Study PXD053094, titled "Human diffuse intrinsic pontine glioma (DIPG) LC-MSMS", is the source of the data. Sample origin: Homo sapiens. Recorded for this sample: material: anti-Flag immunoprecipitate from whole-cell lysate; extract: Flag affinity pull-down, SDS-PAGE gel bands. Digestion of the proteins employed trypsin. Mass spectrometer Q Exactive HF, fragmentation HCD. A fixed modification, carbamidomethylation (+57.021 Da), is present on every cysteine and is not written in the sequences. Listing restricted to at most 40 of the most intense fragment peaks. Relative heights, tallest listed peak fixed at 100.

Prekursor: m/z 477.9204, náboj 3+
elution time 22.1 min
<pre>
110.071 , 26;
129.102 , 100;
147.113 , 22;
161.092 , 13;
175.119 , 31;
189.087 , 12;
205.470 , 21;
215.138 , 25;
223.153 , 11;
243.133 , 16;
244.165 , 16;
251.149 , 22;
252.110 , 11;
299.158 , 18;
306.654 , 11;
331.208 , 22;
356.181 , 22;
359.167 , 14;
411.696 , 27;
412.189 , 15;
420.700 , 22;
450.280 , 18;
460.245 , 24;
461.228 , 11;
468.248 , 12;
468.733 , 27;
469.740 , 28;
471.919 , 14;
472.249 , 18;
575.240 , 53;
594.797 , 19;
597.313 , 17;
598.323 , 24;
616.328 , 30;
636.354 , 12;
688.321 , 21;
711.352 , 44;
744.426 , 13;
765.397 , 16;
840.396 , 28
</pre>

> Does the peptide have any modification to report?
None.

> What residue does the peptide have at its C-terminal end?
Lysine, K.

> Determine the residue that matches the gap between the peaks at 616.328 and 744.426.
The difference is 128.098, which corresponds to lysine (K), residue mass 128.095.

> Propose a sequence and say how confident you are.
RSDSELKDEKPK
Conf.: 0.99
Also possible: none

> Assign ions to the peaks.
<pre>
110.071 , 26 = ?;
129.102 , 100 = y1-H2O;
147.113 , 22 = y1;
161.092 , 13 = ?;
175.119 , 31 = ?;
189.087 , 12 = ?;
205.470 , 21 = ?;
215.138 , 25 = ?;
223.153 , 11 = ?;
243.133 , 16 = ?;
244.165 , 16 = y2;
251.149 , 22 = ?;
252.110 , 11 = ?;
299.158 , 18 = ?;
306.654 , 11 = ?;
331.208 , 22 = ?;
356.181 , 22 = ?;
359.167 , 14 = b3;
411.696 , 27 = ?;
412.189 , 15 = ?;
420.700 , 22 = ?;
450.280 , 18 = ?;
460.245 , 24 = ?;
461.228 , 11 = ?;
468.248 , 12 = ?;
468.733 , 27 = ?;
469.740 , 28 = ?;
471.919 , 14 = precursor-H2O(3+);
472.249 , 18 = precursor-NH3(3+);
575.240 , 53 = b5;
594.797 , 19 = b10(2+);
597.313 , 17 = ?;
598.323 , 24 = y5-H2O;
616.328 , 30 = y5;
636.354 , 12 = ?;
688.321 , 21 = b6;
711.352 , 44 = ?;
744.426 , 13 = y6;
765.397 , 16 = ?;
840.396 , 28 = ?
</pre>

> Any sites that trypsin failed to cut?
The chain stayed uncut after R1 and K7, which makes 2.

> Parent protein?
Regulator of nonsense transcripts 3B (UPF3B, Q9BZI7), residues 324 to 335.

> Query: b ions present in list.
b3, b5, b6 and b10.